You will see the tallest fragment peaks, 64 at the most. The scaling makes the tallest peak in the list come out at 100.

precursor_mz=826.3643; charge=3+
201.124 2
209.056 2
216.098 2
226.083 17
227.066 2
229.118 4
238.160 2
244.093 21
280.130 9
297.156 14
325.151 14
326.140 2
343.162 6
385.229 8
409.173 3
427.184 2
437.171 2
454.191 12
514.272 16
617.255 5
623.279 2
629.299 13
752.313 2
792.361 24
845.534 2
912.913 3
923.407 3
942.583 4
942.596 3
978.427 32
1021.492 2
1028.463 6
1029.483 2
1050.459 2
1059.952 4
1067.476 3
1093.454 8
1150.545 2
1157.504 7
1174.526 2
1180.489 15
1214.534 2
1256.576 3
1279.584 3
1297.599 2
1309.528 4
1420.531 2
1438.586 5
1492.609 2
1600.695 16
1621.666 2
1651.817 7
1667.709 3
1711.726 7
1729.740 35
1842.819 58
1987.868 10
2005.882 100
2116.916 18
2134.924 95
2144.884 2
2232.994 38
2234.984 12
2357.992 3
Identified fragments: 2005.882 y16; 2134.924 y17; 1842.819 y15; 1729.740 y14; 978.427 y8; 792.361 y6; 244.093 b2; 2116.916 y17-18; 226.083 b2-18; 514.272 y4; 1600.695 y13; 1180.489 y10; 325.151 b3-18; 629.299 y5; 454.191 b4-18; 1987.868 y16-18; 385.229 y3; 1093.454 y9; 1711.726 y14-18; 343.162 b3; 617.255 b5-18; 229.118 internal-VE; 1309.528 y11; 912.913 y15-18^2; 1279.584 b10-18; 1667.709 b14-18; 216.098 a2; 1174.526 y19^2; 238.160 y2; 201.124 internal-VE-28; 1297.599 b10; 227.066 b2-17; 1150.545 b9-18
Putative IDs:
* ENVEYIER[+6.0201]EESDGEYDEFGR[+6.0201] (0.99)
Mods: a heavy SILAC label on R8 and a heavy SILAC label on R20
Monoisotopic mass: 2476.0705 Da
Precursor error: +0.2 ppm
Intensity explained: 79%
Bond coverage: 16 of 19
Protein: Zinc finger Ran-binding domain-containing protein 2 (ZRANB2, O95218)
Neutral mass: 2476.071 Da

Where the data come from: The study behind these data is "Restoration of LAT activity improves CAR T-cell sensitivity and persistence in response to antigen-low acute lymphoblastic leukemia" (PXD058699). Sample species: Homo sapiens. The proteins were cleaved with trypsin. The instrument used was Q Exactive HF-X. Processing: isotope clusters collapsed and converted to charge 1; other peaks left as measured.